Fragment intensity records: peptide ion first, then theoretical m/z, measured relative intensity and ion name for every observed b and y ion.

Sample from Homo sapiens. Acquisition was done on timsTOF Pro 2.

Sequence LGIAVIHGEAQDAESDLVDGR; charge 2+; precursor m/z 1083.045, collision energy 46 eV
<pre>
232.14,"100" (y2)
284.20,"72" (b3)
347.17,"70" (y3)
446.24,"48" (y4)
454.30,"61" (b5)
559.32,"93" (y5)
567.39,"46" (b6)
704.45,"39" (b7)
761.38,"98" (y7)
761.47,"69" (b8)
890.51,"37" (b9)
1461.65,"19" (y14)
</pre>

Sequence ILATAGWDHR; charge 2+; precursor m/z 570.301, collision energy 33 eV
<pre>
227.18,"44" (b2)
298.21,"30" (b3)
312.18,"49" (y2)
399.26,"48" (b4)
427.20,"73" (y3)
470.30,"19" (b5)
613.28,"31" (y4)
670.31,"68" (y5)
741.34,"67" (y6)
842.39,"38" (y7)
913.43,"100" (y8)
1026.51,"7" (y9)
</pre>

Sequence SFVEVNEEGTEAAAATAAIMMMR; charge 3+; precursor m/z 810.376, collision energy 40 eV
<pre>
235.11,"15" (b2)
463.22,"100" (b4)
562.29,"89" (b5)
568.24,"67" (y4)
681.32,"17" (y5)
752.36,"14" (y6)
823.40,"17" (y7)
995.48,"14" (y9)
1066.52,"36" (y10)
1137.56,"57" (y11)
</pre>

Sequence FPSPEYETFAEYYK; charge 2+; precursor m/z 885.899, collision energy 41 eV
<pre>
245.13,"46" (b2)
310.18,"36" (y2)
332.16,"100" (b3)
429.21,"12" (b4)
473.24,"31" (y3)
558.26,"18" (b5)
602.28,"14" (y4)
673.32,"11" (y5)
721.32,"25" (b6)
820.39,"14" (y6)
850.36,"7" (b7)
921.44,"22" (y7)
951.41,"24" (b8)
1050.48,"24" (y8)
1098.48,"18" (b9)
1213.54,"6" (y9)
1298.56,"27" (b11)
1439.64,"6" (y11)
</pre>

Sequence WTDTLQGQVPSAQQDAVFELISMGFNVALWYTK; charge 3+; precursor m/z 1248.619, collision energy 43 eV
<pre>
248.16,"21" (y2)
411.22,"100" (y3)
597.30,"21" (y4)
745.35,"54" (b6)
</pre>

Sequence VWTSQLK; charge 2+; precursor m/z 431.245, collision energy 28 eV
<pre>
260.20,"22" (y2)
286.15,"25" (b2)
387.20,"23" (b3)
388.26,"30" (y3)
475.29,"23" (y4)
576.34,"100" (y5)
762.41,"31" (y6)
</pre>

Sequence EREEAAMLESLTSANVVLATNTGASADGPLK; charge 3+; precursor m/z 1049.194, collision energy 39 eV
<pre>
357.25,"55" (y3)
414.27,"59" (y4)
415.19,"30" (b3)
465.72,"30" (b8++)
529.30,"63" (y5)
566.29,"41" (y12++)
600.34,"98" (y6)
601.80,"41" (y13++)
615.27,"44" (b5)
658.35,"35" (y14++)
680.82,"52" (b12++)
686.31,"13" (b6)
687.37,"38" (y7)
707.88,"45" (y15++)
724.34,"28" (b13++)
758.40,"44" (y8)
759.86,"100" (b14++)
815.43,"58" (y9)
816.88,"47" (b15++)
817.35,"44" (b7)
866.41,"84" (b16++)
915.95,"26" (b17++)
916.47,"40" (y10)
930.43,"33" (b8)
972.49,"42" (b18++)
1008.01,"40" (b19++)
1030.52,"67" (y11)
1058.53,"53" (b20++)
1059.48,"13" (b9)
1131.56,"29" (y12)
1166.08,"66" (b22++)
1202.60,"53" (y13)
1230.64,"64" (y25++)
1315.69,"13" (y14)
</pre>

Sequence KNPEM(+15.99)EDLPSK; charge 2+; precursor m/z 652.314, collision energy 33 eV
<pre>
243.15,"65" (b2)
331.20,"100" (y3)
444.28,"91" (y4)
559.31,"87" (y5)
835.39,"22" (y7)
964.43,"96" (y8)
973.43,"26" (b8)
1061.48,"59" (y9)
1070.48,"54" (b9)
</pre>